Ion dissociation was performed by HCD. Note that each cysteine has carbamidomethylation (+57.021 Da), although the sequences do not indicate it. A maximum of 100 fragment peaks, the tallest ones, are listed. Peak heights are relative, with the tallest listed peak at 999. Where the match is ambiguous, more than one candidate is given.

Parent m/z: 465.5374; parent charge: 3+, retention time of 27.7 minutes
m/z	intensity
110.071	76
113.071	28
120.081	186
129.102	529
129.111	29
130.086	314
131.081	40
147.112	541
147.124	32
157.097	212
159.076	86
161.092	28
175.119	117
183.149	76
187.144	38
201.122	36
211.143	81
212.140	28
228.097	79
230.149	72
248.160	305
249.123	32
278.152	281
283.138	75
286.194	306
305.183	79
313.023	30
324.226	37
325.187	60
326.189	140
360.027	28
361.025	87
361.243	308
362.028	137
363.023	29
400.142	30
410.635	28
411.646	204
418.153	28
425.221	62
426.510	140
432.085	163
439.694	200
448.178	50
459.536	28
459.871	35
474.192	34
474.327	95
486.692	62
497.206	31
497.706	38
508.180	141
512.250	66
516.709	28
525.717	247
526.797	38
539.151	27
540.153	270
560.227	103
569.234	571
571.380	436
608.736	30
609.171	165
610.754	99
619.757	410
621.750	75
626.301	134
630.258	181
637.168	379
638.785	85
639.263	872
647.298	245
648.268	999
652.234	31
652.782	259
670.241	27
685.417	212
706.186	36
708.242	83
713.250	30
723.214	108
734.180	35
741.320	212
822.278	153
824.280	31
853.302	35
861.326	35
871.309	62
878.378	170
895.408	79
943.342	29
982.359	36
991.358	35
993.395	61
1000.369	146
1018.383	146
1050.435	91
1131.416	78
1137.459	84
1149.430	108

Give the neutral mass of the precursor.
M = (m/z − 1.00728) × 3 = 1393.590 Da.

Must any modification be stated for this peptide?
The answer is no.

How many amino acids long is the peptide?
Length: 13 residues.

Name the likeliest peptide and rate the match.
VGTSGDHDNSFMK
Chance of being right: 0.99

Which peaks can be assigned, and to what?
[(110.071, "imm. H"), (120.081, "imm. F"), (129.102, "a2"), (130.086, "y1-17"), (131.081, "int. GT-28"), (147.112, "y1"), (157.097, "b2"), (159.076, "int. GT"), (230.149, "a3"), (278.152, "y2"), (425.221, "y3"), (439.694, "y7^2+"), (459.536, "prec-18^3+"), (459.871, "prec-18^3+ isotope"), (497.206, "y8^2+"), (497.706, "y8^2+ isotope"), (512.250, "y4"), (516.709, "y9-18^2+"), (525.717, "y9^2+"), (560.227, "y10-18^2+"), (569.234, "y10^2+"), (610.754, "y11-18^2+"), (619.757, "y11^2+"), (626.301, "y5"), (639.263, "y12-18^2+"), (648.268, "y12^2+"), (741.320, "y6"), (878.378, "y7"), (1050.435, "y9"), (1137.459, "y10")]